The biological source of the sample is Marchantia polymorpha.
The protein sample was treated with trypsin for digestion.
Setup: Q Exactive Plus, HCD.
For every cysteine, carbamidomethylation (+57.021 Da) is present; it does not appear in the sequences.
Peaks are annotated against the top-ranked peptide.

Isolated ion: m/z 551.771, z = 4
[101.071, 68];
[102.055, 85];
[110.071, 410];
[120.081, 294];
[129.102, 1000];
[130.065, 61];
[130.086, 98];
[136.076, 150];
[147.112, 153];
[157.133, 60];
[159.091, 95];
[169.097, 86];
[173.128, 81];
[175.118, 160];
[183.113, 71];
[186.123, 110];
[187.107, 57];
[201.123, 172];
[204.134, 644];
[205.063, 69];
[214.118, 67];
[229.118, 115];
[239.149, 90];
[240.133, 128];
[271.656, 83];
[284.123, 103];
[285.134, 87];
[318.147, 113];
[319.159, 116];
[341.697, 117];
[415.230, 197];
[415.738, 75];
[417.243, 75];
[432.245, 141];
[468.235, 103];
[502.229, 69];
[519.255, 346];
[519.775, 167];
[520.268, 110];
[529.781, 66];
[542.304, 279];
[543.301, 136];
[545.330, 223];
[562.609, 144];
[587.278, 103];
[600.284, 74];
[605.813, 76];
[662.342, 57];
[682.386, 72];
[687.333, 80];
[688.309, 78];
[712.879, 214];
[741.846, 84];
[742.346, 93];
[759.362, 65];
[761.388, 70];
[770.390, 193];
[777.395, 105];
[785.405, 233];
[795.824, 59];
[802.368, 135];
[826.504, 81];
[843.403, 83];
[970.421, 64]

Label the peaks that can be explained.
y1 = 147.112, y2 = 204.134, y3 = 319.159, y4 = 432.245, y5 = 545.330, y6 = 682.386, y6++ = 341.697, y7++ = 415.230, y10++ = 587.278, y12+++ = 468.235, y13++ = 759.362, y15++ = 843.403, y15+++ = 562.609, b4 = 519.255, b7 = 802.368, b12++ = 688.309, y1-H2O = 129.102, y1-NH3 = 130.086, y2-H2O = 186.123, y2-NH3 = 187.107, b2-H2O = 239.149, b2-NH3 = 240.133, b2-H2O++ = 120.081, b4-NH3 = 502.229, int. PA = 169.097, int. LD-CO = 201.123, int. LD = 229.118, int. DPA = 284.123, int. FH = 285.134, Imm-Q = 101.071, Imm-H = 110.071

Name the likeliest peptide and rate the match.
KQFDPADTKNDDFHLLDGK
Assignment confidence: 99%

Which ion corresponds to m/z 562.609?
Ion y15+++ is the peak at m/z 562.609: the last 15 residues (PADTKNDDFHLLDGK), charge 3+.

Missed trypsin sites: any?
2 altogether: after K1 and K9.

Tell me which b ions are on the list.
b4, b7 and b12.

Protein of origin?
Serpin domain-containing protein (AXG93_4461s1320, A0A176WRI7), residues 180 to 198 (shared; other genes: 1).